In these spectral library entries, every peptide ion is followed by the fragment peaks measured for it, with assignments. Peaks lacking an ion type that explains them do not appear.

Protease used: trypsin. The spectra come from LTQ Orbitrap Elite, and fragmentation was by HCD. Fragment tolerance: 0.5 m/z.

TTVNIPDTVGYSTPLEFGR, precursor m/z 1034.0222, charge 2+
203.15 (0.093) <b2>
214.16 (0.060) <y2-H2O>
284.17 (0.073) <b3-H2O>
379.27 (0.072) <y3>
398.27 (0.058) <b4-H2O>
399.13 (0.063) <b4-NH3>
416.22 (0.252) <b4>
501.36 (0.105) <a5>
511.28 (0.072) <b5-H2O>
512.33 (0.079) <b5-NH3>
529.29 (0.138) <b5>
718.34 (0.174) <y6>
719.52 (0.045) <y6 isotope>
769.94 (0.101) <y14²⁺>
819.40 (0.054) <y7>
824.54 (0.049) <b8-H2O>
906.59 (0.102) <y8>
941.73 (0.045) <b9>
1069.64 (0.046) <y9>
1126.67 (0.239) <y10>
1127.48 (0.134) <y10 isotope>
1225.76 (0.087) <y11>
1326.84 (0.047) <y12>
1520.78 (0.073) <y14-H2O>
1538.85 (1.000) <y14>
1539.75 (0.671) <y14 isotope>
Confidence: secure